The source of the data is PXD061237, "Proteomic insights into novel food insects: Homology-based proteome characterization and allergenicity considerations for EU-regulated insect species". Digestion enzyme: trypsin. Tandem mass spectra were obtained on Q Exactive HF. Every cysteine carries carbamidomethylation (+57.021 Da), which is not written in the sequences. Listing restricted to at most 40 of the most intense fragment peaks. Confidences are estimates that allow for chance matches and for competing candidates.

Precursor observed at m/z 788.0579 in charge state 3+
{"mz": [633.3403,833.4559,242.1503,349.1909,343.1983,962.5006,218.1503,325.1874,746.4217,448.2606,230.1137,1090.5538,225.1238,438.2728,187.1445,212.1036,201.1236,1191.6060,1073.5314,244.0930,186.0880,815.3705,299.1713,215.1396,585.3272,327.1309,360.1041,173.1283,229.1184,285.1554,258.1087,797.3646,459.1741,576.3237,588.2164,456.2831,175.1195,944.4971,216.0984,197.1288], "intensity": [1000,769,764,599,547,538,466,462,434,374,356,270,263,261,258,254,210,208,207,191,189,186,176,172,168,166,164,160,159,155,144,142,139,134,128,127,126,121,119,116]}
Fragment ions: 633.3403 is y6, 833.4559 is y8, 242.1503 is b2, 349.1909 is y3, 343.1983 is b3, 962.5006 is y9, 218.1503 is y2, 325.1874 is b3-H2O, 746.4217 is y7, 448.2606 is y4, 230.1137 is internal QT, 1090.5538 is y10, 225.1238 is b2-NH3, 438.2728 is b4-H2O, 187.1445 is internal TI-CO, 212.1036 is internal QT-H2O, 201.1236 is y2-NH3, 1191.6060 is y11, 1073.5314 is y10-NH3, 244.0930 is internal DQ, 186.0880 is internal GQ, 299.1713 is internal LGQ, 215.1396 is internal TI, 585.3272 is b5, 360.1041 is internal EN(deam)D, 229.1184 is internal DL, 285.1554 is internal GQV, 258.1087 is internal QE, 797.3646 is b7-H2O, 459.1741 is internal N(deam)DLD, 576.3237 is y5, 456.2831 is b4, 944.4971 is y9-H2O, 216.0984 is internal DQ-CO, 197.1288 is internal TI-H2O
Sequences that fit:
1) IQTIEN(deam)DLDQTQESLGQVMAK: likely
2) IQTIENDLDQTQESLGQVMAK via the M+1 peak: unlikely
Precursor neutral mass: 2361.152 Da